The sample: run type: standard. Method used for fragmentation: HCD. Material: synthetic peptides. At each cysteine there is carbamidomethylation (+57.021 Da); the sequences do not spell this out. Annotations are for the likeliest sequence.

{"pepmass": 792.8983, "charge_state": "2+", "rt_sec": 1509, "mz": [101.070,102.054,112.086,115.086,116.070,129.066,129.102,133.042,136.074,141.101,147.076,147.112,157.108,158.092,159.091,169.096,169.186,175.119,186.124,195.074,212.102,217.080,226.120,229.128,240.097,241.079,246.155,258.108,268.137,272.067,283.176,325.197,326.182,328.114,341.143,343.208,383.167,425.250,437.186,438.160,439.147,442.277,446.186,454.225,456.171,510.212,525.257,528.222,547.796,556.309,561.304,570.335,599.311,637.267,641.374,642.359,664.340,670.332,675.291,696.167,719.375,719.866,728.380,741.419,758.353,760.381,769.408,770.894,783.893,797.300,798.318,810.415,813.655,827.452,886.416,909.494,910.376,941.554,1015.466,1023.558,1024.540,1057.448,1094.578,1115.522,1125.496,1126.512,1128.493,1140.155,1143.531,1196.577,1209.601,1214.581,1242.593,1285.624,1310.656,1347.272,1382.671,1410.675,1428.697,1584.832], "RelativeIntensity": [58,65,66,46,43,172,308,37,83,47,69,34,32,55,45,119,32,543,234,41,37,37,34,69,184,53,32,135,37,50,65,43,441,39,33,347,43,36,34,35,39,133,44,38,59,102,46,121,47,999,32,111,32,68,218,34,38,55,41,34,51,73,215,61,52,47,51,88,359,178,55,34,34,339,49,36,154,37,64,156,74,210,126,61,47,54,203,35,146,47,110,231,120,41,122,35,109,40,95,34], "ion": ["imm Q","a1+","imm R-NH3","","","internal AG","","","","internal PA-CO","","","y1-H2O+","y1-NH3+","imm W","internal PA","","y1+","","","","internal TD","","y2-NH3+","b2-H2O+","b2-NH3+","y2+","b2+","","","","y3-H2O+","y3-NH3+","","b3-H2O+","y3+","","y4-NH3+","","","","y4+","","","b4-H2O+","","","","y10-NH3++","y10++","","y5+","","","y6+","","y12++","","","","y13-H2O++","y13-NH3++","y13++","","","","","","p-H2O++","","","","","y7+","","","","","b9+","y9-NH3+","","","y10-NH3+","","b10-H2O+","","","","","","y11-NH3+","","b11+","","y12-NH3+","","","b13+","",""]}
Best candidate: EQTDAGRWAQVPAR (confidence 0.99)
Modifications: none; Elemental formula: C67H105N23O22; Theoretical neutral mass: 1583.7805 Da; Error: +1.0 ppm; Matched intensity: 59%; Measured neutral mass: 1583.782 Da; Stretches of unproven order: T3-D4, A5-R7